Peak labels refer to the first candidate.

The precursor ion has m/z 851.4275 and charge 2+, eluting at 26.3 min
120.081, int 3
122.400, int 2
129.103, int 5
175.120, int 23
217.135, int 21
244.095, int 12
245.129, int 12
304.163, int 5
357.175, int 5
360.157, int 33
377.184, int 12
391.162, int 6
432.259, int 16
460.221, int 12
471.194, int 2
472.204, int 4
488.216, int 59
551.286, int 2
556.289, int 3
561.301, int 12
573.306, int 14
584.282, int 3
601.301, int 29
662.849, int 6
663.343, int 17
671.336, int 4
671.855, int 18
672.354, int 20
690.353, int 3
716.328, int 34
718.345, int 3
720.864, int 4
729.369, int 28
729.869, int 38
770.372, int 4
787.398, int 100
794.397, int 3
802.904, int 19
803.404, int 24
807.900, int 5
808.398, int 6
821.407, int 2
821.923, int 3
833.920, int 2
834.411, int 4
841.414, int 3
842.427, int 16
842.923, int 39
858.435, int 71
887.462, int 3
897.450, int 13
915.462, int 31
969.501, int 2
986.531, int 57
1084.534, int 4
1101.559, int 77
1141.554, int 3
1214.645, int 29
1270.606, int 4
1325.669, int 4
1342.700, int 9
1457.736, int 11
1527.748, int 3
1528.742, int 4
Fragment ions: 175.120 (y1) | 986.531 (y10) | 1101.559 (y11) | 551.286 (y11^2) | 1214.645 (y12) | 787.398 (y15^2) | 488.216 (b5) | 601.301 (b6) | 716.328 (b7) | 1527.748 (b16) | 969.501 (y10-NH3) | 1084.534 (y11-NH3) | 672.354 (y13-H2O^2) | 729.869 (y14-H2O^2) | 460.221 (a5) | 573.306 (a6) | 842.427 (p-H2O^2) | 842.923 (p-NH3^2) | 360.157 (internal PDF) | 120.081 (immonium F) | 1528.742 (b16 isotope)
Possible peptides:
1. AGPDFIDPGHHALAAGR, 0.90
Formula: C75H112N24O22 | Bond coverage: 5 of 16 | Source protein: Cobyrinate a,c-diamide synthase (cbiA, A0A4P6HSU7) | Position in protein: 43-59

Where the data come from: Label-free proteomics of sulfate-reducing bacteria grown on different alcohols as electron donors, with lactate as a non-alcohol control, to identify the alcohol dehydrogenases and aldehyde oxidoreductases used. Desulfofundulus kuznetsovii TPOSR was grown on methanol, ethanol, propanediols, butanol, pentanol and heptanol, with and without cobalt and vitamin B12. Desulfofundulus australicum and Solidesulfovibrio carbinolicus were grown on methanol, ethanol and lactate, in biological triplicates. Sample conditions: material: cells; genotype: wild type; treatment: electron donor: methanol; dose: 20 mM; medium: sulfate basal medium with cobalt and vitamin B12; time: mid-exponential phase. Enzyme used for proteolysis: trypsin. Spectra from Orbitrap Exploris 480, fragmentation method HCD.